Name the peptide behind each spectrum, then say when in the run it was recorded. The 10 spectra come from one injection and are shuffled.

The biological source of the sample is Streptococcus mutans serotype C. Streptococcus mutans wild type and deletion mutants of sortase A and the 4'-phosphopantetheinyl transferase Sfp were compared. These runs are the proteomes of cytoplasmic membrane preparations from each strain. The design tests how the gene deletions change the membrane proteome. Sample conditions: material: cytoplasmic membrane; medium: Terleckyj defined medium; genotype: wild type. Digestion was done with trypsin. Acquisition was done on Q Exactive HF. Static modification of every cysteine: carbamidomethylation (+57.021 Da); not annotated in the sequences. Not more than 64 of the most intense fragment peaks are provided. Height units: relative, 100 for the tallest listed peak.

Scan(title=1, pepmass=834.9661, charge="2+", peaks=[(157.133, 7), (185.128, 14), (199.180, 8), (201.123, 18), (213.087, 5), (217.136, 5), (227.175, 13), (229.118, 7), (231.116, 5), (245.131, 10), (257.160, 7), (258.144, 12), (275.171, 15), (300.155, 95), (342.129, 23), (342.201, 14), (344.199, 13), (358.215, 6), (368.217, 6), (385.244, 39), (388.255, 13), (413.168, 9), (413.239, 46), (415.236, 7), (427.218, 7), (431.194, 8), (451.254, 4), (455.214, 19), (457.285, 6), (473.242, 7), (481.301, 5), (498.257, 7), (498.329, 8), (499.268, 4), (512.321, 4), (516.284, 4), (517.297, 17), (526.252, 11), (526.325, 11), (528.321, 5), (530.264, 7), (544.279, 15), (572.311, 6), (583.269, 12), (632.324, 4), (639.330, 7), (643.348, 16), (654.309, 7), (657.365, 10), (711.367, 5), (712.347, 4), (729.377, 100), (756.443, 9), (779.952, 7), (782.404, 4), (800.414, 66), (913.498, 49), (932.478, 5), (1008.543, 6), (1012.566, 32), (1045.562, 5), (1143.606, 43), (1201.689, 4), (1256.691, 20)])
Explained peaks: 275.171 -> y2 +QK | 388.255 -> y3 +I | 517.297 -> y4 +E | 632.324 -> y5 +D | 729.377 -> y6 +P | 800.414 -> y7 +A | 913.498 -> y8 +L | 1012.566 -> y9 +V | 1143.606 -> y10 +M | 572.311 -> y10²⁺ | 1256.691 -> y11 +I | 185.128 -> b2 +LA | 300.155 -> b3 +D | 413.239 -> b4 +I | 526.325 -> b5 +I | 657.365 -> b6 +M | 257.160 -> y2-H2O | 258.144 -> y2-NH3 | 711.367 -> y6-H2O | 712.347 -> y6-NH3 | 782.404 -> y7-H2O | 157.133 -> a2 | 385.244 -> a4 | 498.329 -> a5 | 199.180 -> int II-CO | 201.123 -> int DI-CO | 213.087 -> int PD | 217.136 -> int IM-CO | 227.175 -> int II | 229.118 -> int DI | 231.116 -> int MV | 245.131 -> int IM | 342.129 -> int PDE | 342.201 -> int DII | 344.199 -> int IMV | 358.215 -> int IIM | 413.168 -> int APDE | 415.236 -> int MVLA | 455.214 -> int PDEI | 457.285 -> int IIMV | 473.242 -> int DIIM | 583.269 -> int PDEIQ
Possible identities:
1. LADIIMVLAPDEIQK (confidence 99%)
tR = 105.8 min

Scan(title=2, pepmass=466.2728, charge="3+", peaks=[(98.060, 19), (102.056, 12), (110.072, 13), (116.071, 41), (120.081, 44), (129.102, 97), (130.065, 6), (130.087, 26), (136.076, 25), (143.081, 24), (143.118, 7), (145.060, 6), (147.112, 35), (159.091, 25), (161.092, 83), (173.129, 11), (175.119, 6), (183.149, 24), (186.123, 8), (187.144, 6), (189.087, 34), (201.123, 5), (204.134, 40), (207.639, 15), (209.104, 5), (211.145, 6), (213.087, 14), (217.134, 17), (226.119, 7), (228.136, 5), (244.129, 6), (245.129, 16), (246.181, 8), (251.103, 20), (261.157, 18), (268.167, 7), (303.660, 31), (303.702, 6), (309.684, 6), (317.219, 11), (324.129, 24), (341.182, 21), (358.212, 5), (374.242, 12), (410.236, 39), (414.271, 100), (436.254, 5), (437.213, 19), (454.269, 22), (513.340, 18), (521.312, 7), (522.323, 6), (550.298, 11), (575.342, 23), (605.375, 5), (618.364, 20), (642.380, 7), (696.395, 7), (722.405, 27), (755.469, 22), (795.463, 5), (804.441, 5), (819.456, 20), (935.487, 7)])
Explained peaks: 147.112 -> y1 +K | 204.134 -> y2 +G | 317.219 -> y3 +L | 414.271 -> y4 +P | 207.639 -> y4²⁺ | 513.340 -> y5 +V | 642.380 -> y6 +E | 755.469 -> y7 +L | 189.087 -> b2 +TS | 129.102 -> y1-H2O | 130.087 -> y1-NH3 | 186.123 -> y2-H2O | 161.092 -> a2 | 268.167 -> int PLG | 341.182 -> int PDK | 454.269 -> int PDKL | 696.395 -> int PDKLLE | 102.056 -> imm(E)
Possible identities:
1. TSPDKLLEVPLGK (confidence 99%)
tR = 60.2 min

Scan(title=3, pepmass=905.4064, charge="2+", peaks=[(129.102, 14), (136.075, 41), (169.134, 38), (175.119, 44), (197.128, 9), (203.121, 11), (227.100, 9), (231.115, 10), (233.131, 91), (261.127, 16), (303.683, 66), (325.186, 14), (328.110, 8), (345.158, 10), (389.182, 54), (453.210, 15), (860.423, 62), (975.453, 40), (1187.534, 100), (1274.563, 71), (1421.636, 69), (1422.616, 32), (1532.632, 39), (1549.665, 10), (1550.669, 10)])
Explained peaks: 175.119 -> y1 +R | 453.210 -> y3 +YD | 860.423 -> y6 +FFI | 975.453 -> y7 +D | 1187.534 -> y9 +PD | 1274.563 -> y10 +S | 1421.636 -> y11 +F | 1549.665 -> y12 +Q | 261.127 -> b2 +M[Oxidation]I | 389.182 -> b3 +Q | 197.128 -> b2-CH4SO | 325.186 -> b3-CH4SO | 233.131 -> a2 | 136.075 -> imm(Y) | 1550.669 -> y12 M+1
Possible identities:
1. M[Oxidation]IQFSPDDFFIYDR (confidence 90%)
tR = 113.0 min

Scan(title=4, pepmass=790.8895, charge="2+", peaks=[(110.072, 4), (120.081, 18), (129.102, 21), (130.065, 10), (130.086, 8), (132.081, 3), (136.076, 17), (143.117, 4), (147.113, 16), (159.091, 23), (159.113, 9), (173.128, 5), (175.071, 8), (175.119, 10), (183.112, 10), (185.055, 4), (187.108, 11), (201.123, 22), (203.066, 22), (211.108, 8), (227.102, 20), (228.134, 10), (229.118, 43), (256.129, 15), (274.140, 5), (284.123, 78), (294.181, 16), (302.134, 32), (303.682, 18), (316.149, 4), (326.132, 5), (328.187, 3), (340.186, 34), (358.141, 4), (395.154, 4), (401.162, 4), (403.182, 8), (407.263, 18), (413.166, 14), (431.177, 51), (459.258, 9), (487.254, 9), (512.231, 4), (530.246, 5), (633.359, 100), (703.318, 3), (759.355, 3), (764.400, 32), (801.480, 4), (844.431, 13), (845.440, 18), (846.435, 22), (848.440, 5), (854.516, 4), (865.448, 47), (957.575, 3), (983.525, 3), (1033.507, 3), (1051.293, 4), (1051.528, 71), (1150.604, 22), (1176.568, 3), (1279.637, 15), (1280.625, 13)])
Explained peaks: 147.113 -> y1 +K | 294.181 -> y2 +F | 407.263 -> y3 +L | 633.359 -> y5 +PE | 764.400 -> y6 +M | 865.448 -> y7 +T | 1051.528 -> y8 +W | 1150.604 -> y9 +V | 1279.637 -> y10 +E | 203.066 -> b2 +DS | 302.134 -> b3 +V | 431.177 -> b4 +E | 530.246 -> b5 +V | 129.102 -> y1-H2O | 130.086 -> y1-NH3 | 1033.507 -> y8-H2O | 185.055 -> b2-H2O | 284.123 -> b3-H2O | 413.166 -> b4-H2O | 512.231 -> b5-H2O | 175.071 -> a2 | 274.140 -> a3 | 403.182 -> a4 | 159.113 -> int SV-CO | 187.108 -> int SV | 201.123 -> int VE-CO | 211.108 -> int VE-H2O | 227.102 -> int PE | 229.118 -> int VE | 316.149 -> int SVE | 328.187 -> int VEV | 340.186 -> int PEL | 358.141 -> int MPE | 487.254 -> int PELF | 120.081 -> imm(F) | 159.091 -> imm(W)
Possible identities:
1. DSVEVWTMPELFK (confidence 99%)
tR = 118.2 min

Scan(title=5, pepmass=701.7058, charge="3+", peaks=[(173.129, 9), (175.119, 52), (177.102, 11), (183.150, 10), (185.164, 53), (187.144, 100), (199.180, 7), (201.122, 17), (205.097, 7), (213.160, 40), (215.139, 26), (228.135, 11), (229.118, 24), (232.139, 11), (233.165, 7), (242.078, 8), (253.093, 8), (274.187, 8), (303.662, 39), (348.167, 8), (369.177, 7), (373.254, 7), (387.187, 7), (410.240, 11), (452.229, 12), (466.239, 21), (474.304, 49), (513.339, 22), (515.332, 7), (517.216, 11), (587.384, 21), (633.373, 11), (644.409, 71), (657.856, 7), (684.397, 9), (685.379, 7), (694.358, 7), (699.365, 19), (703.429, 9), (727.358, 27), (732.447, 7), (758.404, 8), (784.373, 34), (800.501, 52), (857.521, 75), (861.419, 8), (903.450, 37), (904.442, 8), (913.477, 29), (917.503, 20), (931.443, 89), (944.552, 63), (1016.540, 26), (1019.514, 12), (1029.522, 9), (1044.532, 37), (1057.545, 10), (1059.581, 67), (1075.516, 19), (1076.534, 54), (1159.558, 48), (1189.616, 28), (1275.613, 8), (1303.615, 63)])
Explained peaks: 175.119 -> y1 +R | 274.187 -> y2 +V | 373.254 -> y3 +V | 474.304 -> y4 +T | 587.384 -> y5 +L | 644.409 -> y6 +G | 800.501 -> y8 +VG | 857.521 -> y9 +G | 944.552 -> y10 +S | 1059.581 -> y11 +D | 517.216 -> b4 | 727.358 -> b6 +PI | 784.373 -> b7 +G | 931.443 -> b8 +F | 1044.532 -> b9 +L | 1159.558 -> b10 +D | 1303.615 -> b12 +SG | 684.397 -> y7-NH3 | 699.365 -> a6 | 903.450 -> a8 | 1016.540 -> a9 | 1275.613 -> a12 | 173.129 -> int TV-CO | 177.102 -> int GF-CO | 187.144 -> int LT-CO | 201.122 -> int TV | 205.097 -> int GF | 215.139 -> int LT | 228.135 -> int GGL | 229.118 -> int LD
Possible identities:
1. MDNRPIGFLDSGVGGLTVVR (confidence 99%)
tR = 91.0 min

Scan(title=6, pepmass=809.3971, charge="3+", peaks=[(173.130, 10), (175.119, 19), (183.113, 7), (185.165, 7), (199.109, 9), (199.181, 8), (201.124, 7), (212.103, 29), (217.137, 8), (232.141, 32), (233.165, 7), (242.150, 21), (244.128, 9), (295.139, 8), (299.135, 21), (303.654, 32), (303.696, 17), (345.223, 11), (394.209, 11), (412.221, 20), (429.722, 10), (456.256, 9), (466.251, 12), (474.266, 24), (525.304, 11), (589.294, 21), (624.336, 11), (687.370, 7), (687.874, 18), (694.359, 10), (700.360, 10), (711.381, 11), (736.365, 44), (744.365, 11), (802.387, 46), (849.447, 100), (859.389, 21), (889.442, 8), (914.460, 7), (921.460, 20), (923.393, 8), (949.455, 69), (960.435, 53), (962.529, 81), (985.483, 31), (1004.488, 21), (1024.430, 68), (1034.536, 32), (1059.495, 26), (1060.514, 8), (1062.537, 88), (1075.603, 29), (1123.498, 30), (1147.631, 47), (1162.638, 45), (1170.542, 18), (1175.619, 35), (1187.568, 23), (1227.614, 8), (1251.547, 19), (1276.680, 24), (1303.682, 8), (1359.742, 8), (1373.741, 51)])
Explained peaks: 175.119 -> y1 +R | 232.141 -> y2 +G | 345.223 -> y3 +I | 923.393 -> y8 | 1024.430 -> y9 +T | 1123.498 -> y10 +V | 1251.547 -> y11 +Q | 456.256 -> b4 | 802.387 -> b7 +VSC | 949.455 -> b8 +F | 1062.537 -> b9 +L | 1175.619 -> b10 +I | 1303.682 -> b11 +Q | 744.365 -> y7-CH4SO | 859.389 -> y8-CH4SO | 960.435 -> y9-CH4SO | 1187.568 -> y11-CH4SO | 624.336 -> b6-H2O | 921.460 -> a8 | 1147.631 -> a10
Possible identities:
1. RGELVSCFLIQVTDDM[Oxidation]NSIGR (confidence 99%)
Likely also present: AATPNSLILFDELGR, charge 2, m/z 808.94; its peaks: 244.128 -> b3 | 474.266 -> y4 | 589.294 -> y5 | 736.365 -> y6 | 849.447 -> y7 | 962.529 -> y8 | 1162.638 -> y10 | 1276.680 -> y11 | 1373.741 -> y12
tR = 99.1 min

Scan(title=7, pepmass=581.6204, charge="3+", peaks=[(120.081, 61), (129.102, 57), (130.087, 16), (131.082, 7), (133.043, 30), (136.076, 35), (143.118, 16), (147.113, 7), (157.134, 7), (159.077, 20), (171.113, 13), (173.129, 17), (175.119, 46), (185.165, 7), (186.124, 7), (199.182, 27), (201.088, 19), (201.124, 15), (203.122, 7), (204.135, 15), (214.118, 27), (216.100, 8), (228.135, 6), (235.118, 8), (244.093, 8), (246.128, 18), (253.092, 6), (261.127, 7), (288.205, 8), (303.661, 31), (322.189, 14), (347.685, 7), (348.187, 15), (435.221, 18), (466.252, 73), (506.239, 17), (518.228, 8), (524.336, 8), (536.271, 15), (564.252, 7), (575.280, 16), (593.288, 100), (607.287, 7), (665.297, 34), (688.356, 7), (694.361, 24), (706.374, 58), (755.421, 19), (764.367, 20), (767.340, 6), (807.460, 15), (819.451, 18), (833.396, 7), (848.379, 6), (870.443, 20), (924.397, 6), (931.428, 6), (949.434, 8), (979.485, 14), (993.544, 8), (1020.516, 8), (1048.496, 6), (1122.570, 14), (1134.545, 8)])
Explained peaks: 147.113 -> y1 +K | 204.135 -> y2 +G | 348.187 -> y4 +GS | 435.221 -> y5 +S | 536.271 -> y6 +T | 593.288 -> y7 +G | 706.374 -> y8 +I | 819.451 -> y9 +L | 979.485 -> y10 +C | 261.127 -> b2 +IM[Oxidation] | 518.228 -> b5 +AGE | 665.297 -> b6 +F | 764.367 -> b7 +V | 924.397 -> b8 +C | 129.102 -> y1-H2O | 130.087 -> y1-NH3 | 186.124 -> y2-H2O | 575.280 -> y7-H2O | 688.356 -> y8-H2O | 120.081 -> imm(F) | 133.043 -> imm(C(cam))
Possible identities:
1. IM[Oxidation]AGEFVCLIGTSGSGK (confidence 99%)
tR = 82.3 min

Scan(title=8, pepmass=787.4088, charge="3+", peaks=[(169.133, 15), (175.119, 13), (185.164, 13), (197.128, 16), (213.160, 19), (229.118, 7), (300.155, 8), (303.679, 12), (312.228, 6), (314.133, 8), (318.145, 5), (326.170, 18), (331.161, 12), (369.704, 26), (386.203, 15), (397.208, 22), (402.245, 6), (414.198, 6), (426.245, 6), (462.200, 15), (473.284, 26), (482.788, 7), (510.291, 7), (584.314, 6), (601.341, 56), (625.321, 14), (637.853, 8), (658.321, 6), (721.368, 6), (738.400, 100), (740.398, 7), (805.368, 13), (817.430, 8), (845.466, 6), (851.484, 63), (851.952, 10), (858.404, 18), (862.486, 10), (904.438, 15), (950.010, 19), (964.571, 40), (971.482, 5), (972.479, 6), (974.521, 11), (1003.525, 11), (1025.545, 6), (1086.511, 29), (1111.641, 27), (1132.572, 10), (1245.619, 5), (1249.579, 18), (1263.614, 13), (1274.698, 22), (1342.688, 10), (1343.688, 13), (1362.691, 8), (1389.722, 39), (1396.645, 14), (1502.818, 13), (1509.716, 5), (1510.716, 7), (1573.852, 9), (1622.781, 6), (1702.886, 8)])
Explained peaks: 175.119 -> y1 +R | 402.245 -> y3 +NI | 473.284 -> y4 +A | 601.341 -> y5 +Q | 738.400 -> y6 +H | 369.704 -> y6²⁺ | 851.484 -> y7 +L | 426.245 -> y7²⁺ | 964.571 -> y8 +L | 482.788 -> y8²⁺ | 1111.641 -> y9 +F | 1274.698 -> y10 +Y | 637.853 -> y10²⁺ | 1389.722 -> y11 +D | 1502.818 -> y12 +I | 1573.852 -> y13 +A | 1702.886 -> y14 +E | 851.952 -> y14²⁺ | 950.010 -> y16²⁺ +PV | 331.161 -> b3 +KSD | 462.200 -> b4 +M | 658.321 -> b6 +PV | 858.404 -> b8 +EA | 971.482 -> b9 +I | 1086.511 -> b10 +D | 1249.579 -> b11 +Y | 1396.645 -> b12 +F | 1509.716 -> b13 +L | 584.314 -> y5-NH3 | 721.368 -> y6-NH3 | 314.133 -> b3-NH3 | 169.133 -> int PV-CO | 197.128 -> int PV | 229.118 -> int VE | 300.155 -> int VEA | 326.170 -> int PVE | 397.208 -> int PVEA | 510.291 -> int PVEAI | 625.321 -> int PVEAID | 972.479 -> b9 M+1 | 1510.716 -> b13 M+1
Possible identities:
1. KSDMPVEAIDYFLLHQANIR (confidence 99%)
tR = 103.4 min

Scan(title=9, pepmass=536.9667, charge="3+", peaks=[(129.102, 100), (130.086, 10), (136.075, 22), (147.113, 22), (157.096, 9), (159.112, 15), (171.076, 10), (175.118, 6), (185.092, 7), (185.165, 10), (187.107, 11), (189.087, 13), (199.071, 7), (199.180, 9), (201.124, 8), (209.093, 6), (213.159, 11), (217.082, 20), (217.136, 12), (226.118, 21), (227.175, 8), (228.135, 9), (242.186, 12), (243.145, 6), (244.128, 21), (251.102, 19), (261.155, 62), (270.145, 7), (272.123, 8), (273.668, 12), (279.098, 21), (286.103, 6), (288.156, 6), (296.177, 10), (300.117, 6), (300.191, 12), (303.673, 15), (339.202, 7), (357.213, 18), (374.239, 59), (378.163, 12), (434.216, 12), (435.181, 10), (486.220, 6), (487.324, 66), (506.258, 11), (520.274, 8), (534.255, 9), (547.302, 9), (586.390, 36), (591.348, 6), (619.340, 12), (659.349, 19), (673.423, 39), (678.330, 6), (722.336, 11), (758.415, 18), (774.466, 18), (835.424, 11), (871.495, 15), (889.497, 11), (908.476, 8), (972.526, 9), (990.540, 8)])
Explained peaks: 147.113 -> y1 +K | 261.155 -> y2 +N | 374.239 -> y3 +L | 487.324 -> y4 +I | 586.390 -> y5 +V | 673.423 -> y6 +S | 774.466 -> y7 +T | 889.497 -> y8 +D | 990.540 -> y9 +T | 242.186 -> b2 +IK | 357.213 -> b3 +D | 520.274 -> b4 +Y | 619.340 -> b5 +V | 835.424 -> b7 +TD | 129.102 -> y1-H2O | 130.086 -> y1-NH3 | 243.145 -> y2-H2O | 244.128 -> y2-NH3 | 871.495 -> y8-H2O | 972.526 -> y9-H2O | 339.202 -> b3-H2O | 591.348 -> a5 | 159.112 -> int SV-CO | 171.076 -> int TS-H2O | 185.165 -> int VI-CO | 187.107 -> int SV | 189.087 -> int TS | 199.071 -> int TD-H2O | 199.180 -> int IL-CO | 201.124 -> int VT | 213.159 -> int VI | 217.082 -> int TD | 227.175 -> int IL | 228.135 -> int LN | 251.102 -> int DY-CO | 270.145 -> int TSV-H2O | 279.098 -> int DY | 288.156 -> int TSV | 300.191 -> int SVI | 378.163 -> int DYV | 506.258 -> int KDYV | 136.075 -> imm(Y)
Possible identities:
1. IKDYVTDTSVILNK (confidence 99%)
tR = 55.3 min

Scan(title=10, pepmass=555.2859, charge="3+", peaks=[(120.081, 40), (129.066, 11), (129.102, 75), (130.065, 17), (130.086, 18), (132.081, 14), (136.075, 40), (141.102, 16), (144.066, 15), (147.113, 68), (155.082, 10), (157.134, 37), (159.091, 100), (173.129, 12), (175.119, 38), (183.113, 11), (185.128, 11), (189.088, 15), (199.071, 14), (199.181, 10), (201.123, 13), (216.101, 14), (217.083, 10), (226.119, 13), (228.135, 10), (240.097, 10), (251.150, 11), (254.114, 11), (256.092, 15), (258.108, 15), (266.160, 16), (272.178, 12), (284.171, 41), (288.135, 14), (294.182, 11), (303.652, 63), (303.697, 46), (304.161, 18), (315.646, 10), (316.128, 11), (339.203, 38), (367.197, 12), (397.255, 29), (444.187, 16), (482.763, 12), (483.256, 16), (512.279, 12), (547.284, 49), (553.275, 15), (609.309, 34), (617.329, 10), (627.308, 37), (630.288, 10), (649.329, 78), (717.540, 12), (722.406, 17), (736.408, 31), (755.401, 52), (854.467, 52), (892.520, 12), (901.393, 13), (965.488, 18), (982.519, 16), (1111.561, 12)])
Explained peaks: 147.113 -> y1 +K | 284.171 -> y2 +H | 397.255 -> y3 +L | 512.279 -> y4 +D | 627.308 -> y5 +D | 755.401 -> y6 +K | 854.467 -> y7 +V | 982.519 -> y8 +Q | 1111.561 -> y9 +E | 649.329 -> y10²⁺ +W | 254.114 -> b3 +[Gln->pyro-Glu]-QAA | 367.197 -> b4 +L | 553.275 -> b5 +W | 129.102 -> y1-H2O | 130.086 -> y1-NH3 | 266.160 -> y2-H2O | 482.763 -> y8-H2O²⁺ | 483.256 -> y8-NH3²⁺ | 547.284 -> y9-H2O²⁺ | 155.082 -> a2 | 226.119 -> a3 | 339.203 -> a4 | 157.134 -> int AL-CO | 185.128 -> int AL | 228.135 -> int QV | 240.097 -> int EQ-H2O | 251.150 -> int LH | 258.108 -> int EQ | 288.135 -> int WE-CO | 316.128 -> int WE | 444.187 -> int WEQ | 159.091 -> imm(W)
Possible identities:
1. [Gln->pyro-Glu]-QAALWEQVKDDLHK (confidence 99%)
tR = 86.4 min